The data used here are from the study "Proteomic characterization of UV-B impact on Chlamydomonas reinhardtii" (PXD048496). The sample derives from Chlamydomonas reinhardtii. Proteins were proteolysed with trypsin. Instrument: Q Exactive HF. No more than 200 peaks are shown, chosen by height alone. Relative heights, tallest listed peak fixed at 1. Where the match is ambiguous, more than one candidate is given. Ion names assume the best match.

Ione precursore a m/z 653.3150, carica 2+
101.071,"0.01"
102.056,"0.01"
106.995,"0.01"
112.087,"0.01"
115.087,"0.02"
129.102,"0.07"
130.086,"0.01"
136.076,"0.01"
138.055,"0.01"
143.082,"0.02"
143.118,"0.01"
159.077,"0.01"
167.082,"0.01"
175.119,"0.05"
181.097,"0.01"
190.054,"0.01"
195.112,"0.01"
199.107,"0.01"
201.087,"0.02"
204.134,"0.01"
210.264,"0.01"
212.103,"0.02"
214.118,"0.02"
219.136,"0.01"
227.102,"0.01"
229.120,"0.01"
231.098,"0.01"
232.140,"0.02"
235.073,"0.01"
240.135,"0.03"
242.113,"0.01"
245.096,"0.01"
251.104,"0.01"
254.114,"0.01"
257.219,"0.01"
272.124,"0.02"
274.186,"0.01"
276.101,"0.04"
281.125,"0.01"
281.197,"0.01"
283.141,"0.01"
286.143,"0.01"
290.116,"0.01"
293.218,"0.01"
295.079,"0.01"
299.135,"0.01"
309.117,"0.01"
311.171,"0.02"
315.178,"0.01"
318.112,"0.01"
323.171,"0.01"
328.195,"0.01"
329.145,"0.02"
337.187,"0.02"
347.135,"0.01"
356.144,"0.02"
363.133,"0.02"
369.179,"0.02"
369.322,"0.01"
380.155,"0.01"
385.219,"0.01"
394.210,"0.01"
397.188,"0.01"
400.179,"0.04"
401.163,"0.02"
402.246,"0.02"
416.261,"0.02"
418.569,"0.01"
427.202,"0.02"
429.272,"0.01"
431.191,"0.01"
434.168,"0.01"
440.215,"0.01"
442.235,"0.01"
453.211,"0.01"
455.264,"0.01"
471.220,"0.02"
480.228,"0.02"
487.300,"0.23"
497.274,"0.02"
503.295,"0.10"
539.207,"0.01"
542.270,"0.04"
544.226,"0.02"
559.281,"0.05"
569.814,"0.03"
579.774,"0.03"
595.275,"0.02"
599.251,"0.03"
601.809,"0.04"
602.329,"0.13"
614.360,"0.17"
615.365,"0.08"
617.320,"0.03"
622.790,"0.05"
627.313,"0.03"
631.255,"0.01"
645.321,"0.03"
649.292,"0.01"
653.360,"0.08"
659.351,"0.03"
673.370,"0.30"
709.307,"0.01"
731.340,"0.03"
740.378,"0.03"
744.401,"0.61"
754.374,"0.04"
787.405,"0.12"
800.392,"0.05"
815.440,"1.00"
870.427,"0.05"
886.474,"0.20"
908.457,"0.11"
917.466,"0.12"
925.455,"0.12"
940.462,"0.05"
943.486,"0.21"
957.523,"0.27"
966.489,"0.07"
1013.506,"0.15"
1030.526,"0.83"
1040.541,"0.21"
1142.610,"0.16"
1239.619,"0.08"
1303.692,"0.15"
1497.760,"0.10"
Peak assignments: a2 (101.071), immonium R-NH3 (112.087), int. AA-CO (115.087), int. AA (143.082), y1 (175.119), b3-CH4SO (212.103), int. AAA (214.118), y2 (232.140), int. M(+15.99)S (235.073), b3 (276.101), b4-CH4SO (299.135), y3-NH3 (328.195), int. AAAD (329.145), y7++ (337.187), b4 (363.133), y4 (416.261), int. AM(+15.99)SQ (434.168), y5 (487.300), b6-H2O (544.226), y6 (602.329), y7 (673.370), y8 (744.401), y9 (815.440), y10 (943.486), y11-NH3 (1013.506), y11 (1030.526)
First choice: GAM(+15.99)SQAAADAALGR - 0.99
Modified residues: oxidation on M3; Calculated monoisotopic mass: 1304.6143 Da; Error: +0.9 ppm; Matched intensity: 52%; Protein: Uncharacterized protein (CHLRE_16g695050v5, A0A2K3CS97); Protein positions: 364-377; Measured neutral mass: 1304.615 Da